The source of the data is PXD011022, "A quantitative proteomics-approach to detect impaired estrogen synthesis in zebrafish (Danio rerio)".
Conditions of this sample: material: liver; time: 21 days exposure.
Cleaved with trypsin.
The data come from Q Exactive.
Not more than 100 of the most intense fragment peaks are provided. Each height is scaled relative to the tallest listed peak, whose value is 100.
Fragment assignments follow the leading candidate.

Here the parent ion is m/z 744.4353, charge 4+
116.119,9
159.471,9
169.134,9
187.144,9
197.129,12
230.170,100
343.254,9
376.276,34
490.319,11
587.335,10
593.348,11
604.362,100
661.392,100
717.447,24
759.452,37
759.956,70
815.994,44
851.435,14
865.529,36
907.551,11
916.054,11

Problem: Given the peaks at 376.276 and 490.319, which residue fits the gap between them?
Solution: The match is asparagine (N): gap 114.043, residue mass 114.043.

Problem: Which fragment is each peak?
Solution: {"y1": 376.276, "y2": 490.319, "y3": 604.362, "y4": 717.447, "b1": 343.254, "b3": 593.348, "b5": 851.435, "b7++": 661.392, "b9++": 759.452, "b10++": 815.994, "b11++": 865.529, "b12++": 916.054, "y3-NH3": 587.335, "internal PV-CO": 169.134, "internal PV": 197.129, "cleaved tag": 230.170}

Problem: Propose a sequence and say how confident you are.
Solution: {"(tmt)-ISYEELK(tmt)PVIVTIQDAINNK(tmt)": "very high, 99%"}

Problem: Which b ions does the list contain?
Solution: b1, b3, b5, b7, b9, b10, b11 and b12.

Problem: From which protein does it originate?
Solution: Xanthine dehydrogenase/oxidase (xdh, E7F022), residues 708 to 727.

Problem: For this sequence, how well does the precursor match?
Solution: The calculated m/z comes out at 744.4413, for an error of -8.0 ppm.

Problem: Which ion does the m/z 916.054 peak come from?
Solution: Assignment for m/z 916.054: b12++, i.e. the first 12 residues (ISYEELKPVIVT), charge 2+.